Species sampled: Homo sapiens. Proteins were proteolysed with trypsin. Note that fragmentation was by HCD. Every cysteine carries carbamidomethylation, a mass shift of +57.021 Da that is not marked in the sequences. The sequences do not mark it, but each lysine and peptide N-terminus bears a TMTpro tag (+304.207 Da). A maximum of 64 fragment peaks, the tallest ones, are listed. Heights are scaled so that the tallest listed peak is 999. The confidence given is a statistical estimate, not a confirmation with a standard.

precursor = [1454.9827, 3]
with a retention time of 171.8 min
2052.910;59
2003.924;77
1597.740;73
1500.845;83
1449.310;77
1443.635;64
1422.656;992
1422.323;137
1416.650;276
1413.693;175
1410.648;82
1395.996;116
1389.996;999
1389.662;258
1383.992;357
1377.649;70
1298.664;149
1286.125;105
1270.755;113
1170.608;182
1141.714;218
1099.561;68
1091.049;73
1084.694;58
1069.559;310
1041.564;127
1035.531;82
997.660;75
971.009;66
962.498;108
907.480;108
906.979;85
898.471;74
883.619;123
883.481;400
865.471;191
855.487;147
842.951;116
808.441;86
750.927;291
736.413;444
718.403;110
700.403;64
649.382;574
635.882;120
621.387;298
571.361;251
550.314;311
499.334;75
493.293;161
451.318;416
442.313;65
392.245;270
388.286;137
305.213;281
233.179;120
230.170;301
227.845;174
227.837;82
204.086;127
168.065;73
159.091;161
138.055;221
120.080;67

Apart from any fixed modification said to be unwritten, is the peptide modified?
Yes. Modification entry: phosphorylation on S11 and phosphorylation on S20.

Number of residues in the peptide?
29 residues in total.

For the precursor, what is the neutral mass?
M = (m/z − 1.00728) × 3 = 4361.926 Da.

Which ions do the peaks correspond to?
y1: 451.318
y2: 883.619
y2++: 442.313
y3: 997.660
y3++: 499.334
y4: 1084.694
y5: 1141.714
y5++: 571.361
y6: 1270.755
y6++: 635.882
y7++: 700.403
y8: 1500.845
y8++: 750.927
y9++: 808.441
b1: 392.245
b2: 493.293
b3: 550.314
b4: 649.382
b5: 736.413
b6: 883.481
b7: 1069.559
b8: 1170.608
b9: 1298.664
b10: 1413.693
y10-H3PO4++: 842.951
y11-H3PO4++: 906.979
y12-H3PO4++: 971.009
y13-H3PO4++: 1035.531
y14-H3PO4++: 1099.561
b5-H2O: 718.403
b6-H2O: 865.471
b12-H3PO4: 1597.740
a4: 621.387
a6: 855.487
a7: 1041.564
parent-H3PO4+++: 1422.323
parent-NH3+++: 1449.310
immonium F: 120.080
immonium W: 159.091
tag ion: 305.213
y11-H3PO4++ M+1: 907.480

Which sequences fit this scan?
STGVSFWTQDS(ph)DENEQEQQS(ph)DTEEGSNKK [confident, 99%]

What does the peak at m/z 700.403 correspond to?
m/z 700.403 corresponds to y7++, i.e. the last 7 residues (EEGSNKK), charge 2+.

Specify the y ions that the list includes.
y1, y2, y3, y4, y5, y6, y7, y8 and y9.